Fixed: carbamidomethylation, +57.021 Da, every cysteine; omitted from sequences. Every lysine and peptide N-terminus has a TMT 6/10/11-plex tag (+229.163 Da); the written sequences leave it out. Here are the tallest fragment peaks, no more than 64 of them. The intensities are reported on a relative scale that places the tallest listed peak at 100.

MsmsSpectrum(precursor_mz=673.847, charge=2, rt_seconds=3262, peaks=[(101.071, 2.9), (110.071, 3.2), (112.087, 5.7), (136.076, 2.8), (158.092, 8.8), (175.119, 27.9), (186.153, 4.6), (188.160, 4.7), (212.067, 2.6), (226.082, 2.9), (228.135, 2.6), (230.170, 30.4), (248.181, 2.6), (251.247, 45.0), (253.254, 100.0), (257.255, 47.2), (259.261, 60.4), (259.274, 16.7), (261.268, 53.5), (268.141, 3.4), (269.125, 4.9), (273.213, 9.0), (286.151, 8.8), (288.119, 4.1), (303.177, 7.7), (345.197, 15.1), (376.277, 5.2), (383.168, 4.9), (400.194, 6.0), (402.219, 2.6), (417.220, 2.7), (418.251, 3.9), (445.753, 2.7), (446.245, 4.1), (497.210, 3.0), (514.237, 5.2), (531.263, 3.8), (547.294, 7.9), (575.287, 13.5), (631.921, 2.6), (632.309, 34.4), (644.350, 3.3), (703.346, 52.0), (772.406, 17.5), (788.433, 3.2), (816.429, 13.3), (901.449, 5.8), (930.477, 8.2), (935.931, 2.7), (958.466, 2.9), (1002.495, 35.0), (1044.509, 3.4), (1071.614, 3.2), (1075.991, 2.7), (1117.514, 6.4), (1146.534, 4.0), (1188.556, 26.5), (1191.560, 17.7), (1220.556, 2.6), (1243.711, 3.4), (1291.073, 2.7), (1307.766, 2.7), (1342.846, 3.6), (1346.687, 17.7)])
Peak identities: y1 (175.119); y2 (303.177); y3 (417.220); y4 (531.263); y5 (644.350); y7 (772.406); y8 (901.449); y9 (1002.495); b1 (345.197); b2 (446.245); b3 (575.287); b4 (632.309); b5 (703.346); b6 (816.429); b7 (930.477); b8 (1044.509); y1-17 (158.092); y2-17 (286.151); y3-17 (400.194); y4-17 (514.237); a2 (418.251); a3 (547.294); a6 (788.433); parent (1346.687); internal TEG (288.119); imm. Q (101.071); imm. R-17 (112.087); cleaved tag (230.170)
Rank 1: DTEGALNNQR (99%)
Mods: only the fixed ones
Chemical formula: C51[13C]4H92N17[15N]O21
Theoretical neutral mass: 1345.6789 Da
Intensity explained: 43%
Bonds covered: 9 of 9
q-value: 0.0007
Source protein: Dystonin (MGAL_10B005240, A0A8B6H9N8)
Protein's organism: Mytilus galloprovincialis
Precursor neutral mass: 1345.679 Da
Stretches of unproven order: none

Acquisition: Taxonomy: Mytilus galloprovincialis. Sample conditions: material: oocytes; multiplexed conditions: seawater control, DMSO 1.5 M, ethylene glycol 1.5 M, each cryoprotectant with flash freezing or monitored slow freezing; fraction: 1. Protease: trypsin. Source instrument: LTQ Orbitrap Elite.